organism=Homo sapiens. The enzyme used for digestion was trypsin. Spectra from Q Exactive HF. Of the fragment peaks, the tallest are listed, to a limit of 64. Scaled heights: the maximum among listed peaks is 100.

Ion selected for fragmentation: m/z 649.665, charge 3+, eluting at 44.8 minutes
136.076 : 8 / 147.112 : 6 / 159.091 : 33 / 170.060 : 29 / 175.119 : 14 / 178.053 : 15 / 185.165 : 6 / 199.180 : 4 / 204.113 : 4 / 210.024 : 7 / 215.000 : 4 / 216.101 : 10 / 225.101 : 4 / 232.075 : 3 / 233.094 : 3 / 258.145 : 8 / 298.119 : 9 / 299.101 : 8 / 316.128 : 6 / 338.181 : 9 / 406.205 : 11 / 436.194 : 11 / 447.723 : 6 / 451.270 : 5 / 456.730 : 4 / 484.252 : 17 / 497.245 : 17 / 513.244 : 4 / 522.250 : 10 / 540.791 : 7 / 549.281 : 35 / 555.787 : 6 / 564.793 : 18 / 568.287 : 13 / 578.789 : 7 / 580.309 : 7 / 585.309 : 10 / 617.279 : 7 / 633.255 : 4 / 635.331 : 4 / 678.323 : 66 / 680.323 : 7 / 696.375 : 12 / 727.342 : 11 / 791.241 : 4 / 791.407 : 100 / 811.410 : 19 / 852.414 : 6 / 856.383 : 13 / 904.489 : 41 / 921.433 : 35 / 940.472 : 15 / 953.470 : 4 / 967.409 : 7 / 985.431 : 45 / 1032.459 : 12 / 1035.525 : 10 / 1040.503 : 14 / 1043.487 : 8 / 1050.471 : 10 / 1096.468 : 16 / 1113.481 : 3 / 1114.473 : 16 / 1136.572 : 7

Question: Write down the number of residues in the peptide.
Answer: Length: 16 residues.

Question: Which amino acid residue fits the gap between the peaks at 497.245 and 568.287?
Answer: The gap amounts to 71.042; the matching residue is alanine (A) at residue mass 71.037.

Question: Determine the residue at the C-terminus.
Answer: Arginine, written R.

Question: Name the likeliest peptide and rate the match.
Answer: RPQDAKN[Deamidated]TMILEIC[Carbamidomethyl]TR
Estimated probability: 0.99

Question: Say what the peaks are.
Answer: y1+ 175.12, int(TM) 233.09, b7++ 406.21, y3+ 436.19, b8-H2O++ 447.72, b8++ 456.73, b4+ 497.25, b9-H2O++ 513.24, b9++ 522.25, y4+ 549.28, b5+ 568.29, b10++ 578.79, b11++ 635.33, y5+ 678.32, b6+ 696.38, y6+ 791.41, b7+ 811.41, y7+ 904.49, y8+ 1035.53, b9+ 1043.49, y9+ 1136.57

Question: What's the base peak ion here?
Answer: At m/z 791.407: y6+, corresponding to the last 6 residues (LEICTR), charge 1+.

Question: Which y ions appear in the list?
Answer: y1, y3, y4, y5, y6, y7, y8 and y9.